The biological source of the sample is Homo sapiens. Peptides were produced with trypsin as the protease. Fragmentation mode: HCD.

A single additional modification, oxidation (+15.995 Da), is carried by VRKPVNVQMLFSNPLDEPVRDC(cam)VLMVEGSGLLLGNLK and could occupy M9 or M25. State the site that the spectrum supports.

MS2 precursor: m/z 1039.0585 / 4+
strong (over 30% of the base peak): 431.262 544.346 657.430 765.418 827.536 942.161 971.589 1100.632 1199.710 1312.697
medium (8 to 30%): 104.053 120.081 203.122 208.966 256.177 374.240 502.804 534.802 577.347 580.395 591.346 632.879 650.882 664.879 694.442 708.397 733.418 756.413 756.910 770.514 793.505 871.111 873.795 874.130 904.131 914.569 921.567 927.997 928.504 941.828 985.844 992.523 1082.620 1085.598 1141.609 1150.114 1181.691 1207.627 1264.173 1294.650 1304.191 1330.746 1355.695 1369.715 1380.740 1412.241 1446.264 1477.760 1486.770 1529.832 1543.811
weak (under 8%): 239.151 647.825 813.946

Ion evidence (b_13++ at 765.418, y_21++ at 1150.114 and y_24++ at 1312.697) fits M9, not M25. The modified residue is M9: VRKPVNVQM(ox)LFSNPLDEPVRDC(cam)VLMVEGSGLLLGNLK.

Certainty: 99%
Labelled peaks: 374.24 = y_3+, 431.26 = y_4+, 544.35 = y_5+, 657.43 = y_6+, 770.51 = y_7+, 827.54 = y_8+, 914.57 = y_9+, 971.59 = y_10+, 1100.63 = y_11+, 1199.71 = y_12+, 1330.75 = y_13+, 1085.60 = y_20++, 1150.11 = y_21++, 1207.63 = y_22++, 1264.17 = y_23++, 1312.70 = y_24++, 1369.72 = y_25++, 1486.77 = y_27++, 256.18 = b_2+, 580.40 = b_5+, 694.44 = b_6+, 793.51 = b_7+, 921.57 = b_8+, 534.80 = b_9++, 1181.69 = b_10+, 591.35 = b_10++, 664.88 = b_11++, 708.40 = b_12++, 1529.83 = b_13+, 765.42 = b_13++, 813.95 = b_14++, 928.00 = b_16++, 992.52 = b_17++, 871.11 = b_22+++, 1355.70 = b_23++, 904.13 = b_23+++, 1412.24 = b_24++, 941.83 = b_24+++, 1477.76 = b_25++, 1082.62 = y_11-H2O+, 1141.61 = y_21-NH3++, 1304.19 = y_24-NH3++, 239.15 = b_2-NH3+, 120.08 = b_2-NH3++, 756.41 = b_13-H2O++, 756.91 = b_13-NH3++, 104.05 = imm. M, 928.50 = b_16++ isotope, 942.16 = b_24+++ isotope